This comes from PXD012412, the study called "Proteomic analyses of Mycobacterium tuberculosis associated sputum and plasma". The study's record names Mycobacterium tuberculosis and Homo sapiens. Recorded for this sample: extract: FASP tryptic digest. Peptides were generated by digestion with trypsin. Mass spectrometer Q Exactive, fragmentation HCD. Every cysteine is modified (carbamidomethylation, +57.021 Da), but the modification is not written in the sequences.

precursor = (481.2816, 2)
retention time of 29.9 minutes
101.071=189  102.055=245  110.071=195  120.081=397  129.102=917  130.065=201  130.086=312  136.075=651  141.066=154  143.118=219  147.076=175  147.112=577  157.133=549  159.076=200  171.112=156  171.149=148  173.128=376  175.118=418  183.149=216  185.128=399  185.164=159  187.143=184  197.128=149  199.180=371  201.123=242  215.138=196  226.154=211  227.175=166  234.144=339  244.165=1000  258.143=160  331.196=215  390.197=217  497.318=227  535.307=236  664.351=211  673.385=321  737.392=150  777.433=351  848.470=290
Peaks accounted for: {"147.112": "y1 +K", "234.144": "y2 +S", "535.307": "y5 +TSL", "664.351": "y6 +E", "777.433": "y7 +L", "848.470": "y8 +A", "185.128": "b2 +IA", "129.102": "y1-H2O", "130.086": "y1-NH3", "157.133": "a2", "102.055": "imm(E)"}
Candidate: IALETSLSK (almost certain)
Precursor mass error: -0.5 ppm; Bonds covered: 6 of 8; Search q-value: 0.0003; From protein: Intercellular adhesion molecule 3 (ICAM3, P32942); Observed mass: 960.549 Da